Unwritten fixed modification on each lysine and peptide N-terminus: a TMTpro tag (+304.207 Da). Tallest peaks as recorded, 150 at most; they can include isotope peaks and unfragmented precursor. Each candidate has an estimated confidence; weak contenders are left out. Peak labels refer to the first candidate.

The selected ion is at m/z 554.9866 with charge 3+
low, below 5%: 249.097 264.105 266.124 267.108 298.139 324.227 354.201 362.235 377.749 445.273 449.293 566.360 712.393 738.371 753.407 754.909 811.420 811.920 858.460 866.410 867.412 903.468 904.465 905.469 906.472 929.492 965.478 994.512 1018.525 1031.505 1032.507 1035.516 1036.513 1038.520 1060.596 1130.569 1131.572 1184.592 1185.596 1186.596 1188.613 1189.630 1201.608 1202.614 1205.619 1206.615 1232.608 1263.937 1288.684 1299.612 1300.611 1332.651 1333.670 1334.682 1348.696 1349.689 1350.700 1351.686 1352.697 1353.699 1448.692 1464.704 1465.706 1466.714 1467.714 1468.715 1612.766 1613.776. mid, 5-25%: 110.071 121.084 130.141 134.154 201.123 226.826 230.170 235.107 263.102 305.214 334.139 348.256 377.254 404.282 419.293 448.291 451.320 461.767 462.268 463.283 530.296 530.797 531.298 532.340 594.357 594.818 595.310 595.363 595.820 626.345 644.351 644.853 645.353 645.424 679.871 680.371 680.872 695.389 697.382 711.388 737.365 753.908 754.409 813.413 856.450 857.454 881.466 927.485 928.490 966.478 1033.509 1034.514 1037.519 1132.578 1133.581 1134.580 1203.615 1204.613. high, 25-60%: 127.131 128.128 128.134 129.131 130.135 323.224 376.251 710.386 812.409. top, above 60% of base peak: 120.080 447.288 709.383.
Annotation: 110.071 immonium H; 127.131 reporter ion; 128.128 reporter ion; 128.134 reporter ion; 129.131 reporter ion; 130.135 reporter ion; 130.141 reporter ion; 134.154 reporter ion; 305.214 cleaved tag; 404.282 b1; 451.320 y1; 532.340 b2; 645.424 b3; 695.389 y3; 881.466 y4; 1018.525 y5
Shortlist:
  VQLHWDEK 0.80

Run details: The sample was digested using trypsin. The peptides were measured on Orbitrap Fusion Lumos.